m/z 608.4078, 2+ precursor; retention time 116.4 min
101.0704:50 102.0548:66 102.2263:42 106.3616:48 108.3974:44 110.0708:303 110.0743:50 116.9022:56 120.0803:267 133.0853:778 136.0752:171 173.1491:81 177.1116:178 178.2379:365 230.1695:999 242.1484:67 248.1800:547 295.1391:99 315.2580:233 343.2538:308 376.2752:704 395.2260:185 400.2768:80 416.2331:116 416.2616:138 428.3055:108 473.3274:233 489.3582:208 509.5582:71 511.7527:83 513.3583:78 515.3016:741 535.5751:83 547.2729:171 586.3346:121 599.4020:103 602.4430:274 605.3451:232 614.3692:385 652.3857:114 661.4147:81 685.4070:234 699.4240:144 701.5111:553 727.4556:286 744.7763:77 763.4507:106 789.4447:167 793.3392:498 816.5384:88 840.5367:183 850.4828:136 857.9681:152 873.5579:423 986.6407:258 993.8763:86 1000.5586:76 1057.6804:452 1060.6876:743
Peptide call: (tmt)-IGDVLLK(tmt) (0.50); alternatively (tmt)-IGDVILK(tmt) (0.50)
Leucine and isoleucine cannot be told apart here.
Annotated peaks for the leading candidate:
101.0704 50 n/a
102.0548 66 n/a
102.2263 42 n/a
106.3616 48 n/a
108.3974 44 n/a
110.0708 303 n/a
110.0743 50 n/a
116.9022 56 n/a
120.0803 267 n/a
133.0853 778 n/a
136.0752 171 n/a
173.1491 81 n/a
177.1116 178 n/a
178.2379 365 n/a
230.1695 999 intact tag
242.1484 67 n/a
248.1800 547 n/a
295.1391 99 n/a
315.2580 233 a1
343.2538 308 b1
376.2752 704 y1
395.2260 185 n/a
400.2768 80 b2
416.2331 116 n/a
416.2616 138 n/a
428.3055 108 n/a
473.3274 233 n/a
489.3582 208 y2
509.5582 71 n/a
511.7527 83 n/a
513.3583 78 n/a
515.3016 741 b3
535.5751 83 n/a
547.2729 171 n/a
586.3346 121 n/a
599.4020 103 precursor-H2O^2
602.4430 274 y3
605.3451 232 n/a
614.3692 385 b4
652.3857 114 n/a
661.4147 81 n/a
685.4070 234 n/a
699.4240 144 n/a
701.5111 553 y4
727.4556 286 b5
744.7763 77 n/a
763.4507 106 n/a
789.4447 167 n/a
793.3392 498 n/a
816.5384 88 y5
840.5367 183 b6
850.4828 136 n/a
857.9681 152 n/a
873.5579 423 y6
986.6407 258 n/a
993.8763 86 n/a
1000.5586 76 n/a
1057.6804 452 n/a
1060.6876 743 n/a

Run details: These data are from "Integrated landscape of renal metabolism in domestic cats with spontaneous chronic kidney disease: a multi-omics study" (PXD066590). The sample derives from Felis catus. Experimental condition: material: kidney medulla. Cleaved with trypsin. The experiment used Orbitrap Fusion Lumos as its mass spectrometer.